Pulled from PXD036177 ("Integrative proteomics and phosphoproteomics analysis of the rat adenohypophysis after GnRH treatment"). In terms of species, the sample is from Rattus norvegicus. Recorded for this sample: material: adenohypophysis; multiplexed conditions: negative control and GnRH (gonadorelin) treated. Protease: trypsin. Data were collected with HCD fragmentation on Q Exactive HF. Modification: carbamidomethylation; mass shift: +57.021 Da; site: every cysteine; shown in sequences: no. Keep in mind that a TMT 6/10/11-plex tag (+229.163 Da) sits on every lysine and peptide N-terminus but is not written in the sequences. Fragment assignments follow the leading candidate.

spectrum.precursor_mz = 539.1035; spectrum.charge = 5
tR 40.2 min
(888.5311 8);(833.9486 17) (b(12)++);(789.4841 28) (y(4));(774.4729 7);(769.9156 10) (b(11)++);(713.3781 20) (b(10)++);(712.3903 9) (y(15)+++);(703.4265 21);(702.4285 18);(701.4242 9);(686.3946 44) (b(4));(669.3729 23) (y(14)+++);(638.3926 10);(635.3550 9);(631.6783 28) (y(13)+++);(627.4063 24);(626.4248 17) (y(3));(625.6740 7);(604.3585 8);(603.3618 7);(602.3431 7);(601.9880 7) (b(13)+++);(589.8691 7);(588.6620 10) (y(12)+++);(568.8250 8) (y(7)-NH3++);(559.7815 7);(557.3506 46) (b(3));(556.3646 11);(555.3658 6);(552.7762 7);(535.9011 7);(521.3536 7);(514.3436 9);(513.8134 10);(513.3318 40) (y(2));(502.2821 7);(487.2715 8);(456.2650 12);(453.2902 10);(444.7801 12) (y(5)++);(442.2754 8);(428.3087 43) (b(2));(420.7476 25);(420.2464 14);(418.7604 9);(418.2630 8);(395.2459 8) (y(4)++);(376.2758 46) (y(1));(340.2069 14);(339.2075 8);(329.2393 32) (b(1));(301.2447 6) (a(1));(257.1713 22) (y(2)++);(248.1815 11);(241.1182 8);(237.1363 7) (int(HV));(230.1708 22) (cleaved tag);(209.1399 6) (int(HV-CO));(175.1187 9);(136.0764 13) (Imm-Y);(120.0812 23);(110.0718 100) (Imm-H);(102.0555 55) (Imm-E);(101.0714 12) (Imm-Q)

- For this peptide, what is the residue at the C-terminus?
  Lysine (K).

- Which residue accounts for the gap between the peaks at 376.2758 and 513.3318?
  The peaks are 137.0560 apart, matching histidine (H) with residue mass 137.0589.

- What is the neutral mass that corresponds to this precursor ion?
  Subtract 1.00728 from the m/z and multiply the result by 5: 2690.481 Da.

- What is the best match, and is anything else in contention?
  1. VVEELEDRPELQHVYLHK - 0.99

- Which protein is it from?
  Vacuolar protein sorting-associated protein 41 homolog (Vps41, A0A8I5ZWM9), residues 599 to 616; it is shared, with other genes numbering 1.